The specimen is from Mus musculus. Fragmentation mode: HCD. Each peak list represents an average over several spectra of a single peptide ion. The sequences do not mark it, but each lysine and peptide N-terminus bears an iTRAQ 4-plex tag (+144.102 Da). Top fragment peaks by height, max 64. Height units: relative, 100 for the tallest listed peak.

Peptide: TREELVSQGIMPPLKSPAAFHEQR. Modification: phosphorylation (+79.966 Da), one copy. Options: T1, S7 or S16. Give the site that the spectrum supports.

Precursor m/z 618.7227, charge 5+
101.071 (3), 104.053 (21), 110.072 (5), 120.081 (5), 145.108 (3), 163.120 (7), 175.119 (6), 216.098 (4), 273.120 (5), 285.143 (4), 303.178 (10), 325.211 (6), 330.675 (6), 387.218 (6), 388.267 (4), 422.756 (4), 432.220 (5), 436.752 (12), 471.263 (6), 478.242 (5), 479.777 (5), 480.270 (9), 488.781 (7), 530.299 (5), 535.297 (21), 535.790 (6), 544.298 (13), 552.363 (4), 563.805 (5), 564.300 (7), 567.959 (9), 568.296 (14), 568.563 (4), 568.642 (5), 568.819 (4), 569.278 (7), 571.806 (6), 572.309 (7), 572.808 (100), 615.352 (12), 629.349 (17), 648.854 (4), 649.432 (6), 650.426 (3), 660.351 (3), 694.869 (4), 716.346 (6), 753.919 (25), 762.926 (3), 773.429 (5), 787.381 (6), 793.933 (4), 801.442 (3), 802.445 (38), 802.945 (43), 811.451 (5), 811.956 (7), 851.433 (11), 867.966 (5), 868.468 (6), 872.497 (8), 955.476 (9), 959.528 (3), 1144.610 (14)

Ion(s) b9 2+ at 572.808, b10 2+ at 629.349 and b9 at 1144.610: match for S16, no match for S7. There is a fit between b9 2+ at 572.808, b10 2+ at 629.349 and b9 at 1144.610 and S16, and none between b9 2+ at 572.808, b10 2+ at 629.349 and b9 at 1144.610 and T1. S16 bears the modification, and the peptide is TREELVSQGIMPPLKS[Phospho]PAAFHEQR.

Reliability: secure
Ions assigned: b9 2+ (572.808); y13-H3PO4 2+ iso1 (802.945); y13-H3PO4 2+ (802.445); y12-H3PO4 2+ (753.919); b8-H2O 2+ (535.297); imm(M) (104.053); b10 2+ (629.349); y13 3+ iso1 (568.296); b9 (1144.610); b8 2+ (544.298); b6 2+ (436.752); y13 2+ (851.433); y2 (303.178); y8 (955.476); y13 3+ (567.959); b7 2+ (480.270); b6 (872.497); y4 (569.278); b9-NH3 2+ (564.300); y14-H3PO4 2+ iso1 (868.468); b8-H2O 2+ iso1 (535.790); y6 (787.381); b5 2+ (387.218); y5 (716.346); b7-H2O 2+ (471.263); b4 2+ (330.675); y1 (175.119); imm(F) (120.081); y3 (432.220); b5 (773.429); int(SQG) (273.120); b9-H2O 2+ (563.805); y14-H3PO4 2+ (867.966); imm(H) (110.072); y8 2+ (478.242); y4 2+ (285.143); b11 2+ (694.869); y10-H3PO4 2+ (648.854); int(SQ) (216.098); whole tag (145.108); imm(Q) (101.071); b7 (959.528)